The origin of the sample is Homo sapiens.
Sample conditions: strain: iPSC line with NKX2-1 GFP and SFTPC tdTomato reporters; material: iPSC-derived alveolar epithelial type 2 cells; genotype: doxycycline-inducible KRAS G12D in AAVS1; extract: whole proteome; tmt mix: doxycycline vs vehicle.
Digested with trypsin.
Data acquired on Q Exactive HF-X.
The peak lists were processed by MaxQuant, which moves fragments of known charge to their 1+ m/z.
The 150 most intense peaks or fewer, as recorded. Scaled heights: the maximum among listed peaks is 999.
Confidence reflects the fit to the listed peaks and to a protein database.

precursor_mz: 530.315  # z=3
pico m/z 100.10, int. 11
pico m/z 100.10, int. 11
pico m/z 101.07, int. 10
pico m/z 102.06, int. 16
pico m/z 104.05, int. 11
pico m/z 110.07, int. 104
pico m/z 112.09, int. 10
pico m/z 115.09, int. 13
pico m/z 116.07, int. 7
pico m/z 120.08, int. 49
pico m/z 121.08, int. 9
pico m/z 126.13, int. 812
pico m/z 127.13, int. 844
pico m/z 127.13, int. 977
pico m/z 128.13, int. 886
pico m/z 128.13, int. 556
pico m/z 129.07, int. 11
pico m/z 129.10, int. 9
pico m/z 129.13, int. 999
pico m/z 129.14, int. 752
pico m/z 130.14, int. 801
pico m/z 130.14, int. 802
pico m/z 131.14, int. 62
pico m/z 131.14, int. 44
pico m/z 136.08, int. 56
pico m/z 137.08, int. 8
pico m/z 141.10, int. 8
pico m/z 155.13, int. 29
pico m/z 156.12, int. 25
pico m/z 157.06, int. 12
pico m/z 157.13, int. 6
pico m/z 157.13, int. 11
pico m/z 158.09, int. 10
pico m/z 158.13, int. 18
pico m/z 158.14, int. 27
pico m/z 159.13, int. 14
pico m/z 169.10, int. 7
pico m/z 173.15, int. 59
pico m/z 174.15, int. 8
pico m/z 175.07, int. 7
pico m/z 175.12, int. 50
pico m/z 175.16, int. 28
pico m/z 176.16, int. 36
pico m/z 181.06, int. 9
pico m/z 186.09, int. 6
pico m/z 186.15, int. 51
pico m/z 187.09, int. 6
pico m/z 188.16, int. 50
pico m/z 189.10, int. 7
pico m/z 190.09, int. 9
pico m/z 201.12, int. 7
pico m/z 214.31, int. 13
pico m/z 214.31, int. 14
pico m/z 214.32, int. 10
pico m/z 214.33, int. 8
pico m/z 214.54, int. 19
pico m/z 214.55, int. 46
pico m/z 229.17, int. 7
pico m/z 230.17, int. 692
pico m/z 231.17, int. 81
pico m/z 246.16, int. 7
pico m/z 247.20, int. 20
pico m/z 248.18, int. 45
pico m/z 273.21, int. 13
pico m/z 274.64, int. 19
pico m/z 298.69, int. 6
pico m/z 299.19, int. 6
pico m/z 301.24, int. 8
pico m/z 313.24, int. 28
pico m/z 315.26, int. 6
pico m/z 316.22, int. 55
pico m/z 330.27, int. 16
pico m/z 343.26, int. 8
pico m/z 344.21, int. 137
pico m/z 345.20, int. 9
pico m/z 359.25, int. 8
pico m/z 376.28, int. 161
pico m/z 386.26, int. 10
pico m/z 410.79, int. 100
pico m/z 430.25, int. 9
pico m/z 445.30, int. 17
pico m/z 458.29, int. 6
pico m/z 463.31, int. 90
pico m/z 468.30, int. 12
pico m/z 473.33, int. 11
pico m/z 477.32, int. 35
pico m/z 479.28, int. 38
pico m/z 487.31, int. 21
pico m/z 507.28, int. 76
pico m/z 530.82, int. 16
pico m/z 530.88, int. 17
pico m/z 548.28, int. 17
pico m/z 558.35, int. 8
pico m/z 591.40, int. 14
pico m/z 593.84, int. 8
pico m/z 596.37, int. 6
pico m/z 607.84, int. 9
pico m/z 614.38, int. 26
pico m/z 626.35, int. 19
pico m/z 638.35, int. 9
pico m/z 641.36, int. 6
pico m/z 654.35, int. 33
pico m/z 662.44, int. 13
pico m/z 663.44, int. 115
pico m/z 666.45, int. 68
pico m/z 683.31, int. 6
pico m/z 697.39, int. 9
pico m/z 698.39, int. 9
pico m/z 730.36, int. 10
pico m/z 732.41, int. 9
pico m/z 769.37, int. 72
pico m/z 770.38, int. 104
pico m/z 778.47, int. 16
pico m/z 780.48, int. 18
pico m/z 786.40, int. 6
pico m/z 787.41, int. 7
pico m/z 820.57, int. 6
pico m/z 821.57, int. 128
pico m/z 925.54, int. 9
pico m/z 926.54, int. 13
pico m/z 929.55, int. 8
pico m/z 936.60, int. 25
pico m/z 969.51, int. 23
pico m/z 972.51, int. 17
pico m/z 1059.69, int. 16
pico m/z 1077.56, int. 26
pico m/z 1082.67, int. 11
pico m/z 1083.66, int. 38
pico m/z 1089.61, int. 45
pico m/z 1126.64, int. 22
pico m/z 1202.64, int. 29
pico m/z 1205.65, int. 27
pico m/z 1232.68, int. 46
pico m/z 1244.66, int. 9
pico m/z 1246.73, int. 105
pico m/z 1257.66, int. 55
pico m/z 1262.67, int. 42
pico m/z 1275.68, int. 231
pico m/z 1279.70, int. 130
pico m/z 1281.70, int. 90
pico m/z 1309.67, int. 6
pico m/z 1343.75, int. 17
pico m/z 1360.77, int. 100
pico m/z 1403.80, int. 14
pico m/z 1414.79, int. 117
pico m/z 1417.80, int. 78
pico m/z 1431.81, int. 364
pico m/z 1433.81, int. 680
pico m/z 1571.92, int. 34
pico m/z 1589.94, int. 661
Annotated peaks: 120.08 imm. F, 121.08 imm. F isotope, 126.13 reporter, 127.13 reporter, 127.13 reporter, 128.13 reporter, 128.13 reporter, 129.13 reporter, 129.14 reporter, 130.14 reporter, 130.14 reporter, 131.14 reporter, 131.14 reporter, 136.08 imm. Y, 137.08 imm. Y isotope, 230.17 cleaved tag, 231.17 cleaved tag isotope, 316.22 a1, 344.21 b1, 359.25 y1-17, 376.28 y1, 410.79 y3(2+), 445.30 y2-18, 463.31 y2, 468.30 y4(2+), 479.28 a2, 507.28 b2, 626.35 a3, 654.35 b3, 769.37 b4, 820.57 y3, 1082.67 y5, 1126.64 b5
Candidates:
#1 [TMT6plex]-NYFDK[TMT6plex]SK[TMT6plex] | almost certain
Modifications: a TMT 6/10/11-plex tag on the N-terminus, a TMT 6/10/11-plex tag on K5 and a TMT 6/10/11-plex tag on K7; Molecular formula: C65[13C]12H120N13[15N]3O19; Share of listed intensity explained: 66%; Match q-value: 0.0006; Source protein: Zinc finger CCHC-type and RNA-binding motif-containing protein 1 (ZCRB1, Q8TBF4); Protein positions: 100-106